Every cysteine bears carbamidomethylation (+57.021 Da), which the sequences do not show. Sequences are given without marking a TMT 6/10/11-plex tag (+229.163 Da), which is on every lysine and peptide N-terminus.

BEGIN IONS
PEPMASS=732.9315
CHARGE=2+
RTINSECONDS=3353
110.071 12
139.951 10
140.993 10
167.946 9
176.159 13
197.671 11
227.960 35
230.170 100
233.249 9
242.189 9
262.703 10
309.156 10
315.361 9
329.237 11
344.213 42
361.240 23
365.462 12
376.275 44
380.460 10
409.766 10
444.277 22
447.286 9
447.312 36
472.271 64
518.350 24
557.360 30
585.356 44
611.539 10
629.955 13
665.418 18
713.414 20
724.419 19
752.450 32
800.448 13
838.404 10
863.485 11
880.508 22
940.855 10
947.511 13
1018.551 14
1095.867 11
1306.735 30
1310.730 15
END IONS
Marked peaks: 376.275 [y1], 447.312 [y2], 518.350 [y3], 665.418 [y4], 752.450 [y5], 880.508 [y6], 344.213 [b1], 472.271 [b2], 585.356 [b3], 713.414 [b4], 800.448 [b5], 947.511 [b6], 1018.551 [b7], 863.485 [y6-NH3], 444.277 [a2], 557.360 [a3], 724.419 [p-NH3++], 230.170 [intact tag]
Assignment: NQIQSFAAK
P(correct): 0.99
Mods: only the fixed ones
Theoretical neutral mass: 1463.8502 Da
Matched intensity: 64%
Cleavages seen: 8 of 8
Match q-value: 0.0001
Precursor neutral mass: 1463.848 Da

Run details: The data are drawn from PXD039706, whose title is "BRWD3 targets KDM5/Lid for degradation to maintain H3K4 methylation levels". Sample organism: Drosophila melanogaster. Conditions of this sample: material: embryos; time: 18-24 h after egg laying; extract: anti-HA immunoprecipitation; mixed conditions: BRWD3-HA IP and Oregon-R control IP, 3 replicates each. The protease here was trypsin. The measurements used Orbitrap Fusion as the mass spectrometer and HCD for fragmentation.